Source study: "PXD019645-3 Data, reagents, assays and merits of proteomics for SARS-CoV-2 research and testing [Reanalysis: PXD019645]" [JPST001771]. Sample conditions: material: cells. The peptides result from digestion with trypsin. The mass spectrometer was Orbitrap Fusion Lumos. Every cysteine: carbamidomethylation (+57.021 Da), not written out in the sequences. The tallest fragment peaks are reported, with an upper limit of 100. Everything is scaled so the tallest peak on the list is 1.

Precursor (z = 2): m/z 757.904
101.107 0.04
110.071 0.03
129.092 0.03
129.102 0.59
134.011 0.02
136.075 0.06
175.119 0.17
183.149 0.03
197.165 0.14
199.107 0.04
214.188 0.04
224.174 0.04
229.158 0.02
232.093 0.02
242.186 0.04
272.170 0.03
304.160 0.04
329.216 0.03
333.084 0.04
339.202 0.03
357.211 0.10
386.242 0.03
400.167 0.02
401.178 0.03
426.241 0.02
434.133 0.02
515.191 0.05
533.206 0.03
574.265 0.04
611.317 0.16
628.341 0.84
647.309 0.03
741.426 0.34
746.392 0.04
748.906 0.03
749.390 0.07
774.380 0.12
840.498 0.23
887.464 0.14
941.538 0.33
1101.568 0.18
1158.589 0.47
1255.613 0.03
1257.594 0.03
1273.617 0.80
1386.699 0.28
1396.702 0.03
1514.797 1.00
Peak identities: 175.119: y1, 304.160: y2, 628.341: y5, 741.426: y6, 840.498: y7, 941.538: y8, 1101.568: y9, 1158.589: y10, 1273.617: y11, 1386.699: y12, 242.186: b2, 357.211: b3, 574.265: b5, 774.380: b7, 887.464: b8, 401.178: y3-NH3, 611.317: y5-NH3, 1255.613: y11-H2O, 224.174: b2-H2O, 339.202: b3-H2O, 101.107: a1, 214.188: a2, 329.216: a3, 749.390: precursor-NH3++, 1514.797: precursor, 333.084: internal DGC, 434.133: internal DGCT
Best hit: KIDGCTVIPLNER (firm)
Modified residues: only the fixed ones; Elemental formula: C64H111N19O21S